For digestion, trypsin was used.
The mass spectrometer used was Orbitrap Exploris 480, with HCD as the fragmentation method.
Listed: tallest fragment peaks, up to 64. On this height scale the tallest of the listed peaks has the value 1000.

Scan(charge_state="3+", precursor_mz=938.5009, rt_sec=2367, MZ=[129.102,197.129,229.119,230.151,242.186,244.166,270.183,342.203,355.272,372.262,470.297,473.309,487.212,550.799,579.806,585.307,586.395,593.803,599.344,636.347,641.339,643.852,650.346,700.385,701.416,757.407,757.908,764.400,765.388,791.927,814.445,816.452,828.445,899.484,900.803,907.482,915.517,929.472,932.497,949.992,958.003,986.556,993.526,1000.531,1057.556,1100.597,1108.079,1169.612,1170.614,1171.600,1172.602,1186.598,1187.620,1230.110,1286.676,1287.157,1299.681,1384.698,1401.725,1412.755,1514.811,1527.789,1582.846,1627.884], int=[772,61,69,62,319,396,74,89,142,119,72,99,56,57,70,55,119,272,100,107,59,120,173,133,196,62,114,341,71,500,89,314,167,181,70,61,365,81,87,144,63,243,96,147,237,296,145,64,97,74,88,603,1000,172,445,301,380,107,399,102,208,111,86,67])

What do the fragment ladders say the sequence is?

The precursor ion at m/z 938.5009 carries charge 3+, so its neutral mass is 2812.481 Da.

The y ladder begins at 19.018 (water plus a proton) and is read from the C-terminus:
y2 244.166: +225.148 = possibly K + P
y3 372.262: +128.096 = K
y4 473.309: +101.047 = T
y5 586.395: +113.086 = L/I
y6 701.416: +115.021 = D
y7 816.452: +115.036 = D
y8 915.517: +99.065 = V
y9 986.556: +71.039 = A
y10 1100.597: +114.041 = N
y11 1187.620: +87.023 = S
y13 1401.725: +214.105 = possibly D + V
y14 1514.811: +113.086 = L/I
y15 1627.884: +113.073 = L/I
Delta mass, final y ion to intact peptide (MH+): 1185.60 = a gap that this step does not resolve

b series (read from the N-terminus; start 1.007, a proton):
b2 242.186: +241.179 = possibly K + L/I
b3 355.272: +113.086 = L/I
b4 470.297: +115.025 = D
b5 599.344: +129.047 = E
b6 700.385: +101.041 = T
b7 757.407: +57.022 = G
b8 828.445: +71.038 = A
b9 899.484: +71.039 = A
b10 1000.531: +101.047 = T
b11 1057.556: +57.025 = G
b12 1186.598: +129.042 = E
b13 1299.681: +113.083 = L/I
b14 1412.755: +113.074 = L/I
b15 1527.789: +115.034 = D

Joining the ladders at b 1527.789 and y 1187.620: 99.09 = V

These singly charged ions give only part of the sequence: <241.179>LDETGAATGELLDVSNAVDDLTK<225.148>. L is written for L/I.

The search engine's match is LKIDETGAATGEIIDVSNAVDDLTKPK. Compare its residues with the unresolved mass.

LK accounts for the 241.179 gap (calc. 241.179).
PK accounts for the 225.148 gap (calc. 225.148).
Whole peptide: calculated 2812.471 Da, measured 2812.481.

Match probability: 99%
Ions assigned:
ion	m/z
y(1)-H2O	129.102
int ID	229.119
int TK	230.151
b(2)	242.186
y(2)	244.166
y(6)-H2O 2+	342.203
b(3)	355.272
y(3)	372.262
b(4)	470.297
y(4)	473.309
y(10) 2+	550.799
y(11)-H2O 2+	585.307
y(5)	586.395
b(12) 2+	593.803
b(5)	599.344
b(13)-H2O 2+	641.339
y(12) 2+	643.852
b(13) 2+	650.346
b(6)	700.385
y(6)	701.416
b(7)	757.407
y(14) 2+	757.908
b(15) 2+	764.400
y(15) 2+	814.445
y(7)	816.452
b(8)	828.445
b(9)	899.484
y(26) 3+	900.803
y(17) 2+	907.482
y(8)	915.517
precursor-H2O 3+	932.497
b(19) 2+	949.992
y(18) 2+	958.003
y(9)	986.556
y(19) 2+	993.526
b(10)	1000.531
b(11)	1057.556
y(10)	1100.597
y(22) 2+	1108.079
y(11)-H2O	1169.612
y(11)-NH3	1170.614
y(23) 2+	1172.602
b(12)	1186.598
y(11)	1187.620
y(24) 2+	1230.110
b(13)	1299.681
y(13)-NH3	1384.698
y(13)	1401.725
b(14)	1412.755
y(14)	1514.811
b(15)	1527.789
y(15)	1627.884